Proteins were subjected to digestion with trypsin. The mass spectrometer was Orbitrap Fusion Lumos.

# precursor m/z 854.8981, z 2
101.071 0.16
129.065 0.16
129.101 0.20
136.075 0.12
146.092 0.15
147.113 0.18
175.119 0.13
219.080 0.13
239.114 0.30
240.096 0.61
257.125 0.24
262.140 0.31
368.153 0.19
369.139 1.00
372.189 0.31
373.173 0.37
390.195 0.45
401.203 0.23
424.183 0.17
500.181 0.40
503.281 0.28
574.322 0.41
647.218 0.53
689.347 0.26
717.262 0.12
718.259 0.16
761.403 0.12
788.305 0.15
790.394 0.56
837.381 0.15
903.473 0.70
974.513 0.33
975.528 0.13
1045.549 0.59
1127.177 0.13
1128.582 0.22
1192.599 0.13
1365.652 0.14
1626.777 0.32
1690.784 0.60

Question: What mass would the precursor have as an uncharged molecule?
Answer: 1707.782 Da, obtained as 2 × (m/z − 1.00728).

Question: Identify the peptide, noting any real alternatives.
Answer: QQEMM[+15.9949]AALTDAIQDK (very strong)

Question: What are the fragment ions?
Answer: a1 101.071, y1-H2O 129.101, y1 147.113, int M[+15.9949]A 219.080, b2-H2O 239.114, b2-NH3 240.096, b2 257.125, y2 262.140, b3-H2O 368.153, b3-NH3 369.139, y3-H2O 372.189, y3-NH3 373.173, y3 390.195, int ALTD 401.203, b4-NH3 500.181, y4 503.281, y5 574.322, b5-NH3 647.218, y6 689.347, b6-H2O 717.262, b6-NH3 718.259, b7-H2O 788.305, y7 790.394, y8 903.473, y9 974.513, y10 1045.549, y11-CH4SO 1128.582, y11 1192.599

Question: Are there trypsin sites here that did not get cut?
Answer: No site was missed.